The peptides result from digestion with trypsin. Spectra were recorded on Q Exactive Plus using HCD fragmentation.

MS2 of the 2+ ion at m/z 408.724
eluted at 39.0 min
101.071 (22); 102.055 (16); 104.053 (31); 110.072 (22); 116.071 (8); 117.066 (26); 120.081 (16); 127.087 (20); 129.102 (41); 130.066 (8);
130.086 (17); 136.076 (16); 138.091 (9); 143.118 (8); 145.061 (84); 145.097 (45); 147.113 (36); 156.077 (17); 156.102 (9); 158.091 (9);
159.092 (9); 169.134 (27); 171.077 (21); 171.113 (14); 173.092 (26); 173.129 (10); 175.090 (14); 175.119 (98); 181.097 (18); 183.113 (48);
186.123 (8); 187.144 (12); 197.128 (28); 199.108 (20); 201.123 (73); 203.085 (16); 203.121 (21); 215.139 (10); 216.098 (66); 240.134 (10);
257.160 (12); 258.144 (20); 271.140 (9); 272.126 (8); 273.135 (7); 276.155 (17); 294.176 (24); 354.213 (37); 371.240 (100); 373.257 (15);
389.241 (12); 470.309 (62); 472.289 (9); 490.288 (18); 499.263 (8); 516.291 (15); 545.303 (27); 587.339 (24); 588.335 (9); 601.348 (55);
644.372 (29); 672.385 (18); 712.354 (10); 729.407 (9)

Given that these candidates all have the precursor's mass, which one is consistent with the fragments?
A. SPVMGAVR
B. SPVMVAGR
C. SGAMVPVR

Option C: SGAMVPVR.

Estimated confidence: 0.99
Peak labels: 104.053 imm(M), 117.066 a2, 145.061 b2, 158.091 y1-17, 175.119 y1, 216.098 b3, 257.160 y2-17, 354.213 y3-17, 371.240 y3, 470.309 y4, 601.348 y5, 672.385 y6, 729.407 y7